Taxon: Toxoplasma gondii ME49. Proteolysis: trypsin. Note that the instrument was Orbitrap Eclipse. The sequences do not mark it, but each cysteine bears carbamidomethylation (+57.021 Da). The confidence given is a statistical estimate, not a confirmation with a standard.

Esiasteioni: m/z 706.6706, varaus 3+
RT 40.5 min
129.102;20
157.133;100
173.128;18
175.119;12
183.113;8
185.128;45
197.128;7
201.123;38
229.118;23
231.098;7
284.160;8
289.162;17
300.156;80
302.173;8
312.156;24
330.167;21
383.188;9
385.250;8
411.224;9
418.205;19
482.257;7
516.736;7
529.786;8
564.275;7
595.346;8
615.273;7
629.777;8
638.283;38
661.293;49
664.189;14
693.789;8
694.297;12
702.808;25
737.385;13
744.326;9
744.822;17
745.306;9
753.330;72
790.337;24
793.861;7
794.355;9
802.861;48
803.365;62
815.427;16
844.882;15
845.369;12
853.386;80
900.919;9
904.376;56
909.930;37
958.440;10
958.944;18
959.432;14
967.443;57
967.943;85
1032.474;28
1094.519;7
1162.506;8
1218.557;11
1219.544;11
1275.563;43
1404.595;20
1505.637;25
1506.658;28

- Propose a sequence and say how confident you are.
  ALDLTVTEGGEKNEGGEEGGR - 99%

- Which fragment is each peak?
  157.133: a2+ | 173.128: internal-TV-CO | 175.119: y1+ | 183.113: internal-TV-H2O | 185.128: b2+ | 201.123: internal-TV | 229.118: internal-LD | 231.098: internal-TE | 284.160: internal-TVT-H2O | 289.162: y3+ | 300.156: b3+ | 302.173: internal-TVT | 312.156: internal-DLT-H2O | 330.167: internal-DLT | 418.205: y4+ | 516.736: y10++ | 595.346: b6-H2O+ | 629.777: y13-NH3++ | 638.283: y13++ | 661.293: y7+ | 693.789: y14-H2O++ | 694.297: y14-NH3++ | 702.808: y14++ | 744.326: y15-H2O++ | 744.822: y15-NH3++ | 753.330: y15++ | 790.337: y8+ | 793.861: y16-H2O++ | 794.355: y16-NH3++ | 802.861: y16++ | 803.365: y16++ isotope | 844.882: y17-NH3++ | 853.386: y17++ | 900.919: y18-H2O++ | 904.376: y9+ | 909.930: y18++ | 958.440: y19-H2O++ | 958.944: y19-H2O++ isotope | 967.443: y19++ | 967.943: y19++ isotope | 1032.474: y10+ | 1275.563: y13+ | 1404.595: y14+ | 1505.637: y15+

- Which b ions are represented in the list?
  b2 and b3.

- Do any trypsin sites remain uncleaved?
  1 found, after K12.

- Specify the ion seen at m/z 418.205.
  Assignment for m/z 418.205: y4+, i.e. the last 4 residues (EGGR), charge 1+.